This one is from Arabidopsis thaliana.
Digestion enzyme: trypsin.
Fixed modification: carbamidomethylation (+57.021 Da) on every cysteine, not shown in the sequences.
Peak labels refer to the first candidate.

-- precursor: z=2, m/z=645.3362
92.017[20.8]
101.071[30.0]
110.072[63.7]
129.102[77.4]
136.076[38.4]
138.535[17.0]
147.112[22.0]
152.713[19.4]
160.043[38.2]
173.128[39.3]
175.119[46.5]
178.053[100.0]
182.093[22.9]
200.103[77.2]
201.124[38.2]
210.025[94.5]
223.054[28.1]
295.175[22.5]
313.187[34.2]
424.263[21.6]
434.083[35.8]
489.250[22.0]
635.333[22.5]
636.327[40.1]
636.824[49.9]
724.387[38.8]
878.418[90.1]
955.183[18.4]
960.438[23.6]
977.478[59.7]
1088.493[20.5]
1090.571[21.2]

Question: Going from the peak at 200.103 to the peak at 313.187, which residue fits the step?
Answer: Measured gap 113.084 versus residue mass 113.084: a match to leucine or isoleucine (L/I).

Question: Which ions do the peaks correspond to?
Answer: y1 (175.119); y5 (635.333); y7 (878.418); y8 (977.478); y8++ (489.250); y9 (1090.571); b2 (200.103); b3 (313.187); b2-H2O (182.093); b3-H2O (295.175); a1 (101.071); prec-H2O++ (636.327); prec-NH3++ (636.824)

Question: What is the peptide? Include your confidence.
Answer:
- QAIVNENMSKR 0.99

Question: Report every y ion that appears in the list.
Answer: y1, y5, y7, y8 and y9.